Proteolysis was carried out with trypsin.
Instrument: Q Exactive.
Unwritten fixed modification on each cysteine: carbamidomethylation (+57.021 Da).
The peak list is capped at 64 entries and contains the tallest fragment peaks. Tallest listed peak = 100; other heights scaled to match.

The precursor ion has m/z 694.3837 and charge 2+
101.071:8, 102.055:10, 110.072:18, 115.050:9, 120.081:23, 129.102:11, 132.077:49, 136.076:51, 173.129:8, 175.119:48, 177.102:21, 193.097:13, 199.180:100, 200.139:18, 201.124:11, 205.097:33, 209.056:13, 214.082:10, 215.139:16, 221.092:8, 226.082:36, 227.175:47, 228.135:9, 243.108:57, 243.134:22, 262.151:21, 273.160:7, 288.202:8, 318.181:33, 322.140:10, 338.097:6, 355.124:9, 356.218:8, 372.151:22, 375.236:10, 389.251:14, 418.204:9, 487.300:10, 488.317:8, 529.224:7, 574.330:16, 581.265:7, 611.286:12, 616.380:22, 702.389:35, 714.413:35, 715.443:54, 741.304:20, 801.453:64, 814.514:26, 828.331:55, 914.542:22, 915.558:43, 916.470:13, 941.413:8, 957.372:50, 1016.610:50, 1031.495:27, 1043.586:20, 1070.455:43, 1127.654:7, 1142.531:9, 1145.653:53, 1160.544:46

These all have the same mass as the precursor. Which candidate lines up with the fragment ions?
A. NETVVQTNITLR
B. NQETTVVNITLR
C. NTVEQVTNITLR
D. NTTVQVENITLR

(B)

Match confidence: very strong, 99%
Ion assignments: 101.071 immonium Q, 102.055 immonium E, 175.119 y(1), 226.082 b(2)-NH3, 243.108 b(2), 288.202 y(2), 355.124 b(3)-NH3, 372.151 b(3), 389.251 y(3), 616.380 y(5), 715.443 y(6), 814.514 y(7), 915.558 y(8), 1016.610 y(9), 1145.653 y(10)
Further peaks fit a co-eluting peptide: LLEDDSPELLSR (2+), giving 227.175 b(2), 262.151 y(2), 356.218 b(3), 375.236 y(3), 488.317 y(4), 714.413 y(6), 916.470 y(8), 1031.495 y(9), 1160.544 y(10)